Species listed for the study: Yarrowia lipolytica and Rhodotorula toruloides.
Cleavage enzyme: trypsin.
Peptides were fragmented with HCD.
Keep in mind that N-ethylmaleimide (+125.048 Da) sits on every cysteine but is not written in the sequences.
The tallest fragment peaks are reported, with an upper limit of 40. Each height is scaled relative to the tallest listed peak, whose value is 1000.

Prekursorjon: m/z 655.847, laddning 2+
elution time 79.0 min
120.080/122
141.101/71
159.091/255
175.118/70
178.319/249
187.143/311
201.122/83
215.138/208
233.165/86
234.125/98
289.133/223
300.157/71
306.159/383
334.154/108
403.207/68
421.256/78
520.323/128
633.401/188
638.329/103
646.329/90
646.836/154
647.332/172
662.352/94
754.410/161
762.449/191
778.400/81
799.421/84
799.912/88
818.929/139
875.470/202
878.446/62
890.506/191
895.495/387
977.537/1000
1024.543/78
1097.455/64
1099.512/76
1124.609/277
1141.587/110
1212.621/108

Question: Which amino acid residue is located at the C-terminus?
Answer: Arginine (R).

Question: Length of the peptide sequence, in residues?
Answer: Residue count: 10.

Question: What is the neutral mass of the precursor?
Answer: By the relation M = (m/z − 1.00728) × 2, M is 1309.679 Da.

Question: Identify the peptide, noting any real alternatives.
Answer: WFSQEIVVFR
Match probability: 0.99

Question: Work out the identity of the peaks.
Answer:
imm F: 120.080
imm W: 159.091
y1: 175.118
a2: 306.159
b2: 334.154
y3: 421.256
y4: 520.323
y5: 633.401
prec-18^2: 646.836
prec-17^2: 647.332
y6: 762.449
y7: 890.506
y8: 977.537
y9: 1124.609

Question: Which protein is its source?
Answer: DNA polymerase epsilon subunit B (AAT19DRAFT_9567, A0A2T0A2I7, Rhodotorula toruloides), residues 453 to 462 (not unique: other genes encoding it, 3).

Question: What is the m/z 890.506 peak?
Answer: m/z: 890.506 | Ion: y7 | Description: the last 7 residues (QEIVVFR), charge 1+

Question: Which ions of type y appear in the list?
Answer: y1, y3, y4, y5, y6, y7, y8 and y9.